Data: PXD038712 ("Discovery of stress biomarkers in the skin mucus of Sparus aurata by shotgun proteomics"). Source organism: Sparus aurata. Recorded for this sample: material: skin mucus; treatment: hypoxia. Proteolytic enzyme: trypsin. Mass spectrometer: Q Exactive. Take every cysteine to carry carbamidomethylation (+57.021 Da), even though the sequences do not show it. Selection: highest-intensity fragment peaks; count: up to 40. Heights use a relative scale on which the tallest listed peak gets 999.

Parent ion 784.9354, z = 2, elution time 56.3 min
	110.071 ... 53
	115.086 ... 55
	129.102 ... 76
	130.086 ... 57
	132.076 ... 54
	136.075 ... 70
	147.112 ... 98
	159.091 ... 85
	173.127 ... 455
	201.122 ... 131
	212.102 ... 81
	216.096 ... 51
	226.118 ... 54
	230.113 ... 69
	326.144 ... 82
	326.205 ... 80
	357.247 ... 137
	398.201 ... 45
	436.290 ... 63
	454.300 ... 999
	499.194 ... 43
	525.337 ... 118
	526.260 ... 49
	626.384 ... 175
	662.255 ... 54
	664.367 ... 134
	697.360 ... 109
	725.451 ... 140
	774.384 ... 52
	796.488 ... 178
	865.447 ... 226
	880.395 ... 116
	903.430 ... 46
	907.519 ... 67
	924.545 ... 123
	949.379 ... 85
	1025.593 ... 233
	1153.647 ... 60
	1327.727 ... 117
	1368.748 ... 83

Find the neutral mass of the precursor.
By the relation M = (m/z − 1.00728) × 2, M is 1567.856 Da.

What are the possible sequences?
SIGGTQTQAVTAPPLK
Chance of being right: 99%

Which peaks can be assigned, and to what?
147.112	y1
357.247	y3
454.300	y4
525.337	y5
626.384	y6
725.451	y7
796.488	y8
924.545	y9
1025.593	y10
1153.647	y11
1368.748	y14
201.122	b2
129.102	y1-H2O
130.086	y1-NH3
436.290	y4-H2O
907.519	y9-NH3
398.201	b5-H2O
526.260	b6-H2O
173.127	a2
212.102	int(TQ-H2O)
216.096	int(GGT)
230.113	int(TQ)

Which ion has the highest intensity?
m/z 454.300 is assigned as y4, that is, the last 4 residues (PPLK), charge 1+.